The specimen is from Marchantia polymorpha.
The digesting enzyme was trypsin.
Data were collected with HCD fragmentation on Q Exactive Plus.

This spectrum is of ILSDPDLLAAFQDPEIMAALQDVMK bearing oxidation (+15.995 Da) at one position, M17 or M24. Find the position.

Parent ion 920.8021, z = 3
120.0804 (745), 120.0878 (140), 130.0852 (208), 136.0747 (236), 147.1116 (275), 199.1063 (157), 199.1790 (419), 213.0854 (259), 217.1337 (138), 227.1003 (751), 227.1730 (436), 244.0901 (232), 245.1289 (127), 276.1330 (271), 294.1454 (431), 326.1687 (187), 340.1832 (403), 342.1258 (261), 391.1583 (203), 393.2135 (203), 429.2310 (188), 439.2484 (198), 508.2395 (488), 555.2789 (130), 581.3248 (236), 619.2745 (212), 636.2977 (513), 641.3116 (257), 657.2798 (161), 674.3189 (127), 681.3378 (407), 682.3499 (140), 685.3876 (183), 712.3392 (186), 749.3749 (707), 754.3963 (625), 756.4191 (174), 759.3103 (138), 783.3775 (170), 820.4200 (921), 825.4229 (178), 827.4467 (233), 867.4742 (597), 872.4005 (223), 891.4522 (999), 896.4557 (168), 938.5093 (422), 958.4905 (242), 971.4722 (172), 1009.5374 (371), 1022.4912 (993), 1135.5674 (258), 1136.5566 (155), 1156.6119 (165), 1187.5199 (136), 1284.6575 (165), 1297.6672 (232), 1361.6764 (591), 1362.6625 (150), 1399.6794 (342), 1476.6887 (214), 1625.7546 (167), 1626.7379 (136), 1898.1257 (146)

Fits M24, not M17: y6 at 749.3749, y7 at 820.4200 and y8 at 891.4522. It sits on M24: ILSDPDLLAAFQDPEIMAALQDVM[Oxidation]K.

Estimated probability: 0.99
What each peak is: 120.0804 = imm F; 130.0852 = y1-NH3; 147.1116 = y1; 199.1063 = int(PE-CO); 199.1790 = a2; 213.0854 = int(DP); 217.1337 = int(IM-CO); 227.1003 = int(PE); 227.1730 = b2; 244.0901 = int(QD); 245.1289 = int(IM); 276.1330 = y2-H2O; 294.1454 = y2; 326.1687 = int(PDL); 340.1832 = int(PEI); 342.1258 = int(DPE); 391.1583 = int(FQD); 393.2135 = y3; 429.2310 = b4; 439.2484 = int(PDLL); 508.2395 = y4; 581.3248 = int(PDLLAA); 619.2745 = y5-NH3; 636.2977 = y5; 641.3116 = b6; 681.3378 = y12^2; 749.3749 = y6; 754.3963 = b7; 756.4191 = y7-CH4SO; 820.4200 = y7; 867.4742 = b8; 891.4522 = y8; 938.5093 = b9; 958.4905 = y9-CH4SO; 1009.5374 = b10; 1022.4912 = y9; 1135.5674 = y10; 1156.6119 = b11; 1297.6672 = y12-CH4SO; 1361.6764 = y12; 1476.6887 = y13